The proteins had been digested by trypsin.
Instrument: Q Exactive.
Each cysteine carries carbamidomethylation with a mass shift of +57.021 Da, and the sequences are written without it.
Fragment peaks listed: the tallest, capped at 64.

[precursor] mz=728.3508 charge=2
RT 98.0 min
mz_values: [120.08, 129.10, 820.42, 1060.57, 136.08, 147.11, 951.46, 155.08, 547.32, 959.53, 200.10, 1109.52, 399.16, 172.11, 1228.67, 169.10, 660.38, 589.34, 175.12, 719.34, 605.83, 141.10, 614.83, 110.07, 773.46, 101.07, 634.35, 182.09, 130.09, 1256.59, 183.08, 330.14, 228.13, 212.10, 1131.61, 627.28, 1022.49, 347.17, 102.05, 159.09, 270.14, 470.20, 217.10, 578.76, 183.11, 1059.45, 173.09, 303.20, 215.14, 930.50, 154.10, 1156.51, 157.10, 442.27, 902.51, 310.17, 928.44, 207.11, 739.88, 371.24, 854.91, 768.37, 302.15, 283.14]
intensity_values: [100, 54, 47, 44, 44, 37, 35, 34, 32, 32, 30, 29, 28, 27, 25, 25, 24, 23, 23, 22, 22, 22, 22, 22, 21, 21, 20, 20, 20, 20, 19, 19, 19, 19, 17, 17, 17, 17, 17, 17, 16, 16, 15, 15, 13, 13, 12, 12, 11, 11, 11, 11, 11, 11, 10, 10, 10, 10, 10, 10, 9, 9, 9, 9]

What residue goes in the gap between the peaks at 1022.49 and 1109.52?
Subtraction gives 87.03, which matches the residue mass of serine (S) (87.03).

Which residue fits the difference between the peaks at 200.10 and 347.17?
Measured gap 147.07 versus residue mass 147.07: a match to phenylalanine (F).

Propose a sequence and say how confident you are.
  QAFSAMGESPFGVK, probability 99%

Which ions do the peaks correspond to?
147.11 -> y_1, 303.20 -> y_3, 547.32 -> y_5, 634.35 -> y_6, 820.42 -> y_8, 951.46 -> y_9, 1022.49 -> y_10, 1109.52 -> y_11, 1256.59 -> y_12, 200.10 -> b_2, 347.17 -> b_3, 129.10 -> y_1-H2O, 130.09 -> y_1-NH3, 182.09 -> b_2-H2O, 183.08 -> b_2-NH3, 330.14 -> b_3-NH3, 101.07 -> a_1, 172.11 -> a_2, 719.34 -> precursor-H2O^2+, 302.15 -> int. PFG, 102.05 -> immonium E, 120.08 -> immonium F
Another precursor seems to contribute: LNPATGELAFAPVR/2 at m/z 728.40, with 175.12 -> y_1, 228.13 -> b_2, 371.24 -> y_3, 442.27 -> y_4, 589.34 -> y_5, 660.38 -> y_6, 773.46 -> y_7, 902.51 -> y_8, 959.53 -> y_9, 1060.57 -> y_10, 1131.61 -> y_11, 1228.67 -> y_12